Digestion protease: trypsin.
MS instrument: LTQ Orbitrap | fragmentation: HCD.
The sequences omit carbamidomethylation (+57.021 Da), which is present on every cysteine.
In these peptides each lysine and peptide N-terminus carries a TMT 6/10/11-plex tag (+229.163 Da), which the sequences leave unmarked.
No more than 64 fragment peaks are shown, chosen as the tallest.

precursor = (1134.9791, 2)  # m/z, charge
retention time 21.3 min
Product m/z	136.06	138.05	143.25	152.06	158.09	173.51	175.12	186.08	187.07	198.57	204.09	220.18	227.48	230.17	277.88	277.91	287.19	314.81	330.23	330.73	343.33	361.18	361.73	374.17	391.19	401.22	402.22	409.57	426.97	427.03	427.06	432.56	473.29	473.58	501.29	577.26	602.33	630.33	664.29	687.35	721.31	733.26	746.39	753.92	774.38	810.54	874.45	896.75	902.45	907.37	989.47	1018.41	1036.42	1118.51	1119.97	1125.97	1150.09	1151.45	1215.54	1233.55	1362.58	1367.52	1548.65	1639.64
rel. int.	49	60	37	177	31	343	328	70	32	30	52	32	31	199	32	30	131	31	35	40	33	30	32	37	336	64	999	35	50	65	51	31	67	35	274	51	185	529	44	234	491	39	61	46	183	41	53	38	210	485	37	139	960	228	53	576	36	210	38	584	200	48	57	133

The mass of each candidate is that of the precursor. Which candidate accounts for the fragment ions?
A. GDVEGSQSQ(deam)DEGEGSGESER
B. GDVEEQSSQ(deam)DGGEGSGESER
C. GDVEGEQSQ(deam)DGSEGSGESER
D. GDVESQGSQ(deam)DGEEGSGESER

Candidate A: GDVEGSQSQ(deam)DEGEGSGESER.

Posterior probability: 99%
Peak identities: {"158.09": "y1-17", "175.12": "y1", "187.07": "internal-EG", "230.17": "intact tag", "287.19": "b1", "374.17": "y3-17", "391.19": "y3", "402.22": "b2", "473.29": "a3", "501.29": "b3", "577.26": "y5", "602.33": "a4", "630.33": "b4", "664.29": "y6", "687.35": "b5", "721.31": "y7", "746.39": "a6", "774.38": "b6", "874.45": "a7", "902.45": "b7", "907.37": "y9", "989.47": "b8", "1018.41": "y10-18", "1036.42": "y10", "1118.51": "b9", "1125.97": "parent-18^2", "1151.45": "y11", "1215.54": "b10-18", "1233.55": "b10", "1362.58": "b11", "1367.52": "y13", "1548.65": "b13", "1639.64": "y16"}